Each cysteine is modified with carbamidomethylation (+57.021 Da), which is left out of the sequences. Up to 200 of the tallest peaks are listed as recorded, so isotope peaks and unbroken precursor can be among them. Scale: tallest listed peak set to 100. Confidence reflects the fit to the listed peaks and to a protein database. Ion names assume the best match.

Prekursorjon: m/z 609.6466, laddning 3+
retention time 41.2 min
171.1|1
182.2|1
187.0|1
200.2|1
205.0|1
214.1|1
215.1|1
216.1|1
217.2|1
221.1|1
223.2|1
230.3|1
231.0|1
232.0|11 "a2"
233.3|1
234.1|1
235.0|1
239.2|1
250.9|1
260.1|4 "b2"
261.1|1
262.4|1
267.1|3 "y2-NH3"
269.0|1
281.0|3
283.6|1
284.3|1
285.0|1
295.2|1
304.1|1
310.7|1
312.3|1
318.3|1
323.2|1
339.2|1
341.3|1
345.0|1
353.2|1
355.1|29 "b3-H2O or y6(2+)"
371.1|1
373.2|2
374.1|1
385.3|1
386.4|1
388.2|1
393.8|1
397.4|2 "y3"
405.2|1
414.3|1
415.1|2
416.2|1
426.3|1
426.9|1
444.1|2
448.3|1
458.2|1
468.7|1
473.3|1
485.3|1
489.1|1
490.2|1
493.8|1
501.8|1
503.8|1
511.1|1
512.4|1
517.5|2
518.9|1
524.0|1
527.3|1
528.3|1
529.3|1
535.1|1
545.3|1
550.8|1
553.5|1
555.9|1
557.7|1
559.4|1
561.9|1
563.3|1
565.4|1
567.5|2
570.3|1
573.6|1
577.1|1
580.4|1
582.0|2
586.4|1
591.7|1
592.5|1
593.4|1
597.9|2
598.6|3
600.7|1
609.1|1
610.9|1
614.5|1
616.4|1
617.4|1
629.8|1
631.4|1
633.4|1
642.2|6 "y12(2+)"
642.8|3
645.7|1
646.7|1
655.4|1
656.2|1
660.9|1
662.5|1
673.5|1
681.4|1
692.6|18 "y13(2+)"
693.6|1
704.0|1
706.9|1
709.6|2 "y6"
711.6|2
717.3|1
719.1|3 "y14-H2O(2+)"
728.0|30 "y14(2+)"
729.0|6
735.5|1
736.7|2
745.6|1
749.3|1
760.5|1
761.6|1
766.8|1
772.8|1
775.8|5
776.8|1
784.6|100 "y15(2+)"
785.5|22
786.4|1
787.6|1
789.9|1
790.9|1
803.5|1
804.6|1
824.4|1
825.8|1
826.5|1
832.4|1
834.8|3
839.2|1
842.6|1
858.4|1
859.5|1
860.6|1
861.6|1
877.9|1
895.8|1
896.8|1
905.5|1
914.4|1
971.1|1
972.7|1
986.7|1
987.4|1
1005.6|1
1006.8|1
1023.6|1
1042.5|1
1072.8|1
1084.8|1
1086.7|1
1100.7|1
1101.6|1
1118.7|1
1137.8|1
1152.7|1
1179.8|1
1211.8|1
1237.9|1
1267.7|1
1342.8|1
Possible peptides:
1. CVIATAGMQADQLALHK [near certain, 99%]
Molecular formula: C77H131N23O24S2 | Monoisotopic mass: 1825.9179 Da | Precursor error: +0.1 ppm | Bond coverage: 6 of 16 | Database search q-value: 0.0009 | Organism: Acanthamoeba castellanii | Order taken from the database: C1-V2, A6-D11, Q12-A14, L15-K17

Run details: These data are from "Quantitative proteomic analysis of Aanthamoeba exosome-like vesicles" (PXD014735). In terms of species, the sample is from Acanthamoeba castellanii. Sample conditions: strain: ATCC 30010; material: extracellular vesicles from culture supernatant; medium: PYG medium (proteose peptone yeast extract glucose); extract: exosome-like vesicle protein, trypsin digest, desalted. Digestion enzyme: trypsin. MS instrument: LTQ Orbitrap | fragmentation: CID. The fragment scans are low resolution (about ±0.5 m/z).